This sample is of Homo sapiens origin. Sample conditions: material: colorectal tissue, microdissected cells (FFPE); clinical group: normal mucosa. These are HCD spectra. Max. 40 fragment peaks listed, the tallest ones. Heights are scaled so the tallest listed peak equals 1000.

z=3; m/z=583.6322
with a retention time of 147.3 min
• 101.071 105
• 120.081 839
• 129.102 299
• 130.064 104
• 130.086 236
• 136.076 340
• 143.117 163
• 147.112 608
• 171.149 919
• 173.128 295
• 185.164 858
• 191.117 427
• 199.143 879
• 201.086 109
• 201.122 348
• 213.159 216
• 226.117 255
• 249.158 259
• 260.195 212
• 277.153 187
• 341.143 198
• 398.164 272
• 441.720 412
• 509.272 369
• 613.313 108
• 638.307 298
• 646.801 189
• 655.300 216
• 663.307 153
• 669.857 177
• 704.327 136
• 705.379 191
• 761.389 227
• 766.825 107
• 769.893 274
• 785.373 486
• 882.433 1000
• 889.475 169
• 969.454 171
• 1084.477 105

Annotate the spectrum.
ion	m/z
immonium Q	101.071
immonium F	120.081
y1-H2O	129.102
y1-NH3	130.086
y1	147.112
a2	171.149
internal VI-CO	185.164
b2	199.143
internal VI	213.159
internal PQ	226.117
y2-NH3	277.153
internal PQD	341.143
internal GPQD	398.164
y8(2+)	441.720
y5	509.272
y6	638.307
y12-NH3(2+)	646.801
y12(2+)	655.300
y7	785.373
y8	882.433
y9	969.454
y10	1084.477

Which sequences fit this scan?
VVIAGPQDSPFEGGTFK
Assignment confidence: near certain, 99%
Other contenders: n/a

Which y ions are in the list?
y1, y5, y6, y7, y8, y9, y10 and y12.

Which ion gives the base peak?
That's y8 at m/z 882.433, in other words the last 8 residues (PFEGGTFK), charge 1+.

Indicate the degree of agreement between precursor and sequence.
Theoretical m/z = 583.6333, thus error = -1.9 ppm.